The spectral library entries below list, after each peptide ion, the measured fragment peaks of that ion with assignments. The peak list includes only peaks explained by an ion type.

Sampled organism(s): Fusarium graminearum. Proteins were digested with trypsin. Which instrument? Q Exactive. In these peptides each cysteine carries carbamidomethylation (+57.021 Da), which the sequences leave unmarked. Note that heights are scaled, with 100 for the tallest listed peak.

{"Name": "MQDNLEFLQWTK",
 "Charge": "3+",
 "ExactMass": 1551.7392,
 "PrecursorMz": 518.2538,
 "x": [822.453, 731.304, 675.385, 602.262, 585.235, 574.268, 562.300, 545.275, 544.290, 489.177, 472.150, 471.224, 434.241, 389.220, 375.134, 358.138, 343.162, 315.144, 261.160, 260.107, 248.161, 244.094, 242.150, 233.165, 230.078, 159.092, 147.113, 130.087, 129.103, 120.081],
 "y": [59, 10, 51, 39, 11, 15, 42, 45, 25, 47, 11, 11, 54, 24, 18, 14, 17, 10, 11, 32, 27, 9, 19, 21, 13, 12, 19, 10, 12, 100],
 "assignment": ["y6", "b6", "y5", "b5", "b5-17", "a5", "y4", "y4-17", "y4-18", "b4", "b4-17", "internal-QDNL", "y3", "internal-FLQ", "b3", "internal-QDN", "internal-DNL", "internal-QW", "internal-FL", "b2", "y2", "internal-QD", "internal-LQ", "internal-FL-28", "internal-DN", "immonium W", "y1", "y1-17", "y1-18", "immonium F"]}
Match confidence: 99%

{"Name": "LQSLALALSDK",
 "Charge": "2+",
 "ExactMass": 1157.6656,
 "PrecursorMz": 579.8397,
 "x": [1028.558, 917.534, 830.502, 717.419, 646.381, 533.294, 514.296, 462.256, 385.245, 349.173, 329.183, 311.170, 272.160, 256.167, 242.150, 225.124, 185.128, 157.133, 147.114, 130.087, 129.103, 86.097, 84.082, 84.045],
 "y": [7, 45, 8, 16, 12, 14, 5, 11, 5, 11, 6, 7, 7, 4, 27, 14, 8, 6, 9, 4, 10, 100, 9, 9],
 "assignment": ["y10-17", "y9", "y8", "y7", "y6", "y5", "y10-18(2+)", "y4", "internal-SLAL", "y3", "b3", "b3-18", "internal-SLA", "internal-ALA", "b2", "b2-17", "internal-LA", "internal-LA-28", "y1", "y1-17", "y1-18", "immonium L/I", "immonium K-17", "immonium Q-17"]}
Match confidence: 99%

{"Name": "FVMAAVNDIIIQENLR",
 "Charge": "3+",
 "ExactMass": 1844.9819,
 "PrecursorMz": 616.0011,
 "x": [1227.676, 1113.635, 998.598, 885.518, 848.403, 772.434, 755.412, 659.349, 642.324, 641.339, 619.329, 531.291, 520.260, 513.275, 492.265, 449.224, 402.246, 400.184, 378.184, 373.192, 343.162, 329.146, 288.203, 274.123, 247.145, 242.150, 230.077, 219.150, 203.086, 175.120],
 "y": [12, 6, 12, 75, 18, 100, 4, 74, 12, 5, 11, 29, 21, 4, 5, 11, 15, 10, 9, 8, 6, 7, 4, 17, 20, 7, 5, 36, 7, 11],
 "assignment": ["y10", "y9", "y8", "y7", "b8", "y6", "y6-17", "y5", "y5-17", "y5-18", "b6", "y4", "b5", "y4-18", "a5", "b4", "y3", "internal-AVND", "b3", "internal-VMAA", "internal-NDI", "internal-VND", "y2", "internal-MAA", "b2", "internal-IQ", "internal-ND", "a2", "internal-MA", "y1"]}
Match confidence: 99%

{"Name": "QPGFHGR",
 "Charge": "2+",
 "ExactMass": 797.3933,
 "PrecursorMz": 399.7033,
 "x": [670.342, 573.291, 556.268, 516.270, 412.197, 391.195, 390.700, 369.201, 352.173, 342.156, 335.675, 287.149, 275.132, 258.638, 232.141, 215.115, 209.093, 208.109, 195.088, 175.120, 158.093, 120.081, 112.088, 110.072, 101.072, 84.045, 70.066],
 "y": [3, 46, 5, 7, 3, 61, 100, 52, 8, 5, 14, 13, 4, 9, 62, 4, 32, 47, 3, 23, 5, 29, 7, 41, 4, 7, 40],
 "assignment": ["y6", "y5", "y5-17", "y4", "b4-18", "precursor-17(2+)", "precursor-18(2+)", "y3", "y3-17", "internal-GFH", "y6(2+)", "y5(2+)", "b5-18(2+)", "y4(2+)", "y2", "y2-17", "b2-17", "b2-18", "internal-HG", "y1", "y1-17", "immonium F", "immonium R-17", "immonium H", "a1", "immonium Q-17", "immonium P"]}
Match confidence: 99%

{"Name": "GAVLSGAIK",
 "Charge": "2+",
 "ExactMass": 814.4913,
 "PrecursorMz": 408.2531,
 "x": [687.442, 588.373, 570.364, 475.289, 428.252, 400.257, 388.256, 331.234, 329.183, 260.198, 258.146, 242.187, 240.134, 228.135, 216.099, 213.160, 201.124, 200.140, 185.165, 183.113, 171.113, 147.113, 145.061, 143.118, 130.087, 129.103, 129.066, 101.072, 86.097, 84.082, 72.082, 60.045],
 "y": [5, 23, 1, 31, 3, 2, 7, 2, 14, 10, 2, 1, 3, 17, 10, 5, 2, 2, 17, 9, 2, 12, 1, 3, 5, 7, 16, 27, 32, 5, 100, 2],
 "assignment": ["y7", "y6", "y6-18", "y5", "b5", "a5", "y4", "y3", "internal-LSGA", "y2", "internal-LSG", "y2-18", "internal-LSG-18", "b3", "internal-SGA", "internal-VL", "internal-LS", "a3", "internal-VL-28", "internal-LS-18", "internal-AV", "y1", "internal-SG", "internal-AV-28", "y1-17", "y1-18", "b2", "a2", "immonium L/I", "immonium K-17", "immonium V", "immonium S"]}
Match confidence: 99%